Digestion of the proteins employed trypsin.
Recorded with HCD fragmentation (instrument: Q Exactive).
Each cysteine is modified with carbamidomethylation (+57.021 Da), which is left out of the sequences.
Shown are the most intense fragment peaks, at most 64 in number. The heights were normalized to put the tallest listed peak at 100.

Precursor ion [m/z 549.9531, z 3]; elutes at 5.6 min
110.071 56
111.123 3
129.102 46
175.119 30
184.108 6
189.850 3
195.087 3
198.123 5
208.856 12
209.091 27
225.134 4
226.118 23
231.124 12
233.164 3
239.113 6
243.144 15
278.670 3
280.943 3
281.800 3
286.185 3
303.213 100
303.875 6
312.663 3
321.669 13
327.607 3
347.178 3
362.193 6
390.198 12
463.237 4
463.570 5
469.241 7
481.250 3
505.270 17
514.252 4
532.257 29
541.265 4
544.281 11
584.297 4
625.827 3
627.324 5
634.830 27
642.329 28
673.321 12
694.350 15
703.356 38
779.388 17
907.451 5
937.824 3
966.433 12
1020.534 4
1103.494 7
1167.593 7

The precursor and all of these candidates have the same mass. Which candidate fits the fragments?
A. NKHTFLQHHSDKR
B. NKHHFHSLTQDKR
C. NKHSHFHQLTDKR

Answer: A

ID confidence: 0.99
Peak identities: 303.21 [y2] | 110.07 [immonium H] | 703.36 [y11++] | 175.12 [y1] | 642.33 [y5] | 634.83 [y10++] | 226.12 [b2-NH3] | 505.27 [y4] | 779.39 [y6] | 694.35 [y11-H2O++] | 243.14 [b2] | 321.67 [y5++] | 673.32 [b11++] | 390.20 [y6++] | 544.28 [precursor-NH3+++] | 469.24 [y11+++] | 1167.59 [y9] | 239.11 [int(HT)] | 362.19 [b3-H2O] | 907.45 [y7] | 463.24 [b4-H2O] | 1020.53 [y8] | 225.13 [b2-H2O] | 584.30 [y9++] | 625.83 [y10-H2O++] | 312.66 [y5-H2O++] | 481.25 [b4] | 286.19 [y2-NH3]